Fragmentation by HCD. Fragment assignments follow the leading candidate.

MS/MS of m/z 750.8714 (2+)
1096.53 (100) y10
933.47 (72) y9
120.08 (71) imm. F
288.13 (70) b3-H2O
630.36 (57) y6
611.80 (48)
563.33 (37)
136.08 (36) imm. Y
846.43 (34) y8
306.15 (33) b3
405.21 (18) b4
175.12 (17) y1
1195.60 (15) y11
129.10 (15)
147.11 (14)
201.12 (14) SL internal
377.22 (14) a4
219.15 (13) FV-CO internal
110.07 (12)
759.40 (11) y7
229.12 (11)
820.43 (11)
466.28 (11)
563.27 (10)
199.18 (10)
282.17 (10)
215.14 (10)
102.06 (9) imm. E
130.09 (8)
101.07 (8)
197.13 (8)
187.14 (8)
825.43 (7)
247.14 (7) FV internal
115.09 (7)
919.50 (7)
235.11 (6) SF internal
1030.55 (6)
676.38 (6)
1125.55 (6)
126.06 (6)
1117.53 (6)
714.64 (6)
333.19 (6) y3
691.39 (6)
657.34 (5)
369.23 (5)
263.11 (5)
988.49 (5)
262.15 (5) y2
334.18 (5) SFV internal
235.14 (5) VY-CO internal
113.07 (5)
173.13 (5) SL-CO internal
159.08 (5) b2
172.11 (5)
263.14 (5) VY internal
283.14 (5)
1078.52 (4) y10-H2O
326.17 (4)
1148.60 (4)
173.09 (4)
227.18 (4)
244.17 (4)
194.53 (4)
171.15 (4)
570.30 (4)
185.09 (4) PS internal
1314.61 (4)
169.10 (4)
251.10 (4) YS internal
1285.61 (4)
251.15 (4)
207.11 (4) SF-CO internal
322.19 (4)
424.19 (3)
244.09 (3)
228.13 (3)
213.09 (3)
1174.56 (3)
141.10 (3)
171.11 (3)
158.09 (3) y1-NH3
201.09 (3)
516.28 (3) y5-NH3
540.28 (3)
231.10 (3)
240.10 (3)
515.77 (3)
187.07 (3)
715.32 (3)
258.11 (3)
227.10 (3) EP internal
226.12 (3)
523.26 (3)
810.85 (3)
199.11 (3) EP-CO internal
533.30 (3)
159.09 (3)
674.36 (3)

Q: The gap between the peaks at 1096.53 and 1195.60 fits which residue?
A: Observed 99.07, residue mass 99.07, matched to valine (V).

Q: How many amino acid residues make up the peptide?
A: It contains 14 residues.

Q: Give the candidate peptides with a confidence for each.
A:
  ASFVYSSEPSLASR, 99%

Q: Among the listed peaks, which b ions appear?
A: b2, b3 and b4.